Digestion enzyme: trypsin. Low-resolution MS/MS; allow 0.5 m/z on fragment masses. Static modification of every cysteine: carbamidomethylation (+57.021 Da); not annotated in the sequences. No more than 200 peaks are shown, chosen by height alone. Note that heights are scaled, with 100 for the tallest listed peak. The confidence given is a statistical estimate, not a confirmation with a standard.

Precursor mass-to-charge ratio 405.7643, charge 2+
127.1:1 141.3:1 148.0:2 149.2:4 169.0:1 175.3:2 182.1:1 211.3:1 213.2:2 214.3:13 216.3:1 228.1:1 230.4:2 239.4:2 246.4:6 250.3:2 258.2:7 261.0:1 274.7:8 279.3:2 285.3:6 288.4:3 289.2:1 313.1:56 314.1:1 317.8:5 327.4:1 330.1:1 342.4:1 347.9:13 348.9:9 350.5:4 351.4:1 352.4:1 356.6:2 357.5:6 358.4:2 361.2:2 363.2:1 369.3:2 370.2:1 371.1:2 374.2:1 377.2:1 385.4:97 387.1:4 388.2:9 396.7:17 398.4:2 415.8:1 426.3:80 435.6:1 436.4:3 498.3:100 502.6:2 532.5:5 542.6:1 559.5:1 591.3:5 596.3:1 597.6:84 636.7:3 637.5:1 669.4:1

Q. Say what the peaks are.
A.
- 175.3: y1
- 214.3: b3
- 288.4: y2
- 313.1: b4
- 385.4: y3
- 396.7: prec-H2O 2+
- 398.4: a5
- 426.3: b5
- 498.3: y4
- 597.6: y5
- 636.7: b7

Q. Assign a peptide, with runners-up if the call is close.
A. GGVVLPLR
Certainty: confident
Other candidates: none

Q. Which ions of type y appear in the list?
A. y1, y2, y3, y4 and y5.